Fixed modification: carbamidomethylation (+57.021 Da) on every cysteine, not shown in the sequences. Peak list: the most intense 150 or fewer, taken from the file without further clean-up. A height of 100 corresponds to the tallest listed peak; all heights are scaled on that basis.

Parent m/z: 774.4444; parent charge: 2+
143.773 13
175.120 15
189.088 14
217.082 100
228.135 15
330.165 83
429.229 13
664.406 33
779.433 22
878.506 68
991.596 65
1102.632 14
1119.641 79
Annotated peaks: y1 at 175.120 | y5 at 664.406 | y6 at 779.433 | y7 at 878.506 | y8 at 991.596 | y9 at 1119.641 | b2 at 217.082 | b3 at 330.165 | b4 at 429.229 | y9-NH3 at 1102.632 | a2 at 189.088 | int. VQ at 228.135
Candidate: SELVQIVDLFTKR
Probability: 99%
Other contenders: none
Intensity explained: 98%
Backbone bonds with an ion: 8 of 12
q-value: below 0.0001
Protein match: ATP-dependent Clp protease ATP-binding protein (F6W70_02015, A0A4Y4BBA9)
Residues: 725-737
Neutral mass: 1546.874 Da
Order not fixed by the main ion series: S1-E2, L9-K12

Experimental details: The specimen is from Microbacterium sp. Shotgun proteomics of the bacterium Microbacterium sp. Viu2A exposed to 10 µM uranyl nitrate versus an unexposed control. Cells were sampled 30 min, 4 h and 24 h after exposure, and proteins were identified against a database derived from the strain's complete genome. Sample conditions: strain: Viu2A. Cleavage enzyme: trypsin. MS/MS acquired on Q Exactive HF.